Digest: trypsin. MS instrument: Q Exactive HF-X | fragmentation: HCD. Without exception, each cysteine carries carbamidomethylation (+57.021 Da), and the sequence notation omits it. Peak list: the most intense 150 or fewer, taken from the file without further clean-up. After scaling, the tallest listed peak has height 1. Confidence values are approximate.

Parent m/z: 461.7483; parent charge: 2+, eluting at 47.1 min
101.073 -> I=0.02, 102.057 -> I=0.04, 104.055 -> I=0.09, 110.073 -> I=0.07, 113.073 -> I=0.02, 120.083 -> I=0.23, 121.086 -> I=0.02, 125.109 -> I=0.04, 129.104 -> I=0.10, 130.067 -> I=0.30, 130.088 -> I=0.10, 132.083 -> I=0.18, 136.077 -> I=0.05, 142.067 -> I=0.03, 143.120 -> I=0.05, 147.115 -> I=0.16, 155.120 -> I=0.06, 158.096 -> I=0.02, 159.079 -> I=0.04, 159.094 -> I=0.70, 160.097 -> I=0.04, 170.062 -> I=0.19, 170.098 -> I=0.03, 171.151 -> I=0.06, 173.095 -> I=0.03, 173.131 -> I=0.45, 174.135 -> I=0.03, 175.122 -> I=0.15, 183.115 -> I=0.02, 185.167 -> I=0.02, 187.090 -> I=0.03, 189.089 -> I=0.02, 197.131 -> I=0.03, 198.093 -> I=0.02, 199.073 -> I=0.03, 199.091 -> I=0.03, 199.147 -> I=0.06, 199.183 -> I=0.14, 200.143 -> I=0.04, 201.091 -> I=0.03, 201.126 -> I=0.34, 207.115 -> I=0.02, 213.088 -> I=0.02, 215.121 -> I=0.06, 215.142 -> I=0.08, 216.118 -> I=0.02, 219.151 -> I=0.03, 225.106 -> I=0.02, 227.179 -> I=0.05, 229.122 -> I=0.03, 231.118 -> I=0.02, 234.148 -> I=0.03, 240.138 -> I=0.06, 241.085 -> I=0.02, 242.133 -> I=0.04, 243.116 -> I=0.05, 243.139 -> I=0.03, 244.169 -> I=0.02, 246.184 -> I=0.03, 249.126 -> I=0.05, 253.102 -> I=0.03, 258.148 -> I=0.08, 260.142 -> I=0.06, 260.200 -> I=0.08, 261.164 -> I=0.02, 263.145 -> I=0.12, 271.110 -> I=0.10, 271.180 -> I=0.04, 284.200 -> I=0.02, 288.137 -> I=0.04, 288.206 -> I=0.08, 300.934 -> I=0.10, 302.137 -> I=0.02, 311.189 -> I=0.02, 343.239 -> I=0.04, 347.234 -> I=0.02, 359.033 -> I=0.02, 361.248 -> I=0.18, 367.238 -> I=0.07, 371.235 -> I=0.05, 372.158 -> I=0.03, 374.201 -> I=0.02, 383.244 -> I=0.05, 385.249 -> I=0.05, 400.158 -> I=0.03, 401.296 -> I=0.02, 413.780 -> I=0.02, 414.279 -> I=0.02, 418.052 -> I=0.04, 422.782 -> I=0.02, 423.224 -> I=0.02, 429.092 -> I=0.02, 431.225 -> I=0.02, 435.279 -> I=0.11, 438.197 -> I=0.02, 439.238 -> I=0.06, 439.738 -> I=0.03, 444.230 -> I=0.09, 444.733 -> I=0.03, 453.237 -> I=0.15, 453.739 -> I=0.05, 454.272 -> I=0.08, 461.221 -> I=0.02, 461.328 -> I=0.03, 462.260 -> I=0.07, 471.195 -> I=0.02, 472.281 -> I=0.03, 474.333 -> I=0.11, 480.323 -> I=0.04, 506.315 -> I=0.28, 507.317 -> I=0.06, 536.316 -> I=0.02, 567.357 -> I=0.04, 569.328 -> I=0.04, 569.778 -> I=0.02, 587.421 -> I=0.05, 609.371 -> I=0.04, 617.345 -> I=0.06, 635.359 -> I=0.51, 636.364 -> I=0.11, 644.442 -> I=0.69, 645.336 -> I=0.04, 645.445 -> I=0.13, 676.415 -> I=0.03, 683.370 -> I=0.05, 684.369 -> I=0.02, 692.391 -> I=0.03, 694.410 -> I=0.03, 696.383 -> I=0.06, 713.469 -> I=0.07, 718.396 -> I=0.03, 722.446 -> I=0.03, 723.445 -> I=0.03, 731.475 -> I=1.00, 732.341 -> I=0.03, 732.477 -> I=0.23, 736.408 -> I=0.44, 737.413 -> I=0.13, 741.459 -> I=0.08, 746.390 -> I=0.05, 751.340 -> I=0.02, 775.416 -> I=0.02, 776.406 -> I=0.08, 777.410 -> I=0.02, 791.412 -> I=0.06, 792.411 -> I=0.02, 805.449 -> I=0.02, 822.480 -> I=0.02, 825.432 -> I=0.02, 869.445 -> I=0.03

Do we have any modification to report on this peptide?
Nope.

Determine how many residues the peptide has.
7 residues long.

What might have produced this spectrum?
WTEAFLR (99%)

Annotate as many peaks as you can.
imm E (102.06) | imm F (120.08) | imm F iso1 (121.09) | y(1)-17 (158.10) | imm W (159.09) | imm W iso1 (160.10) | y(1) (175.12) | a(2) (260.14) | y(2)-17 (271.18) | b(2) (288.14) | y(2) (288.21) | int(TEA) (302.14) | y(3) (435.28) | precursor-17^2 (453.24) | precursor-17^2 iso1 (453.74) | y(4) (506.32) | y(4) iso1 (507.32) | y(5)-18 (617.35) | y(5) (635.36) | y(5) iso1 (636.36) | y(6)-18 (718.40) | y(6) (736.41) | y(6) iso1 (737.41)

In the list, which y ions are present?
y1, y2, y3, y4, y5 and y6.

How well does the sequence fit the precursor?
Since the calculated m/z is 461.7427, the error works out to +12.1 ppm.

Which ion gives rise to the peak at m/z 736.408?
m/z 736.408 represents y(6), namely the last 6 residues (TEAFLR), charge 1+.